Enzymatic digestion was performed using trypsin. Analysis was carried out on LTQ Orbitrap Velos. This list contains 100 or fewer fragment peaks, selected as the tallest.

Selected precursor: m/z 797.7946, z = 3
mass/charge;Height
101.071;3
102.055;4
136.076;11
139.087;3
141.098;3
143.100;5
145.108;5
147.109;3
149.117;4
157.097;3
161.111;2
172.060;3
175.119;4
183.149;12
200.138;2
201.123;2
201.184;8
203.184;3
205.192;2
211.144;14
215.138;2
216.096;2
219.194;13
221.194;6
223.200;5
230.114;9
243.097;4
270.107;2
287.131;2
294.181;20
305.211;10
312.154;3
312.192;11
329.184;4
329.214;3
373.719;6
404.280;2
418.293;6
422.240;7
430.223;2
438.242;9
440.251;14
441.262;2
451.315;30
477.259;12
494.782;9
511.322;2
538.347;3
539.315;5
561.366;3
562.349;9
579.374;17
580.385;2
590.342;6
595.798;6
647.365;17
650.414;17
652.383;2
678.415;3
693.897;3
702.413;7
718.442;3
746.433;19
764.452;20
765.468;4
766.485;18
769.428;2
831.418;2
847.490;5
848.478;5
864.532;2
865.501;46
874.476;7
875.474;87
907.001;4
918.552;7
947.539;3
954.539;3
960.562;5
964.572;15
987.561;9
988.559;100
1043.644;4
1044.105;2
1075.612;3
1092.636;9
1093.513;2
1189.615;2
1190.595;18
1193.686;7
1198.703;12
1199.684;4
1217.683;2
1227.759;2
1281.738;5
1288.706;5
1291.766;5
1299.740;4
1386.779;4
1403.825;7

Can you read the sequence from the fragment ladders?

For precursor m/z 797.7946 and charge 3+: neutral mass 2390.362 Da.

Start at 19.018 (water plus a proton) and follow the y series from the C-terminus:
y1 451.315: +432.297 = K(+304.21)
y2 579.374: +128.059 = Q
y3 650.414: +71.040 = A
y4 764.452: +114.038 = N
y5 865.501: +101.049 = T
y6 964.572: +99.071 = V
y7 1092.636: +128.064 = Q
y8 1193.686: +101.050 = T
y10 1403.825: +210.139 = a gap that could be L/I + P
Gap from the last y ion to MH+: 987.54 = a stretch of undetermined residues

b ions read from the N-terminal end; the starting point is a proton (1.007):
b2 477.259: +476.252 = a gap that could be D + G, after taking off the terminal +304.21
b3 590.342: +113.083 = L/I
b4 647.365: +57.023 = G
b5 746.433: +99.068 = V
b6 875.474: +129.041 = E
b7 988.559: +113.085 = L/I
b9 1198.703: +210.144 = a gap that could be L/I + P
b10 1299.740: +101.037 = T

What the steps support is {476.252}LGVEL{210.144}TQVTNAQK(itraq8); they leave the rest open. L is written for L/I.

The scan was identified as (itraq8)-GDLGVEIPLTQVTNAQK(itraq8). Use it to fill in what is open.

Gap 476.252 -> (itraq8)-GD (476.254)
Gap 210.144 -> PL (210.137)
The whole peptide comes to 2390.363 Da, against 2390.362 measured.

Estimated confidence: 0.99
Annotation:
m/z 101.071: immonium Q
m/z 102.055: immonium E
m/z 157.097: int. GV
m/z 183.149: int. IP-28
m/z 201.123: int. VT
m/z 211.144: int. IP
m/z 215.138: int. LT
m/z 216.096: int. TN
m/z 230.114: int. TQ
m/z 294.181: int. PLT-18
m/z 305.211: cleaved tag
m/z 312.192: int. PLT
m/z 329.184: int. TQV
m/z 440.251: int. PLTQ
m/z 451.315: y1
m/z 477.259: b2
m/z 539.315: int. PLTQV
m/z 561.366: y2-18
m/z 562.349: a3
m/z 579.374: y2
m/z 590.342: b3
m/z 647.365: b4
m/z 650.414: y3
m/z 693.897: y10-17(2+)
m/z 702.413: y10(2+)
m/z 718.442: a5
m/z 746.433: b5
m/z 764.452: y4
m/z 847.490: y5-18
m/z 848.478: y5-17
m/z 865.501: y5
m/z 875.474: b6
m/z 947.539: y6-17
m/z 960.562: a7
m/z 964.572: y6
m/z 988.559: b7
m/z 1075.612: y7-17
m/z 1092.636: y7
m/z 1193.686: y8
m/z 1198.703: b9
m/z 1281.738: b10-18
m/z 1299.740: b10
m/z 1386.779: y10-17
m/z 1403.825: y10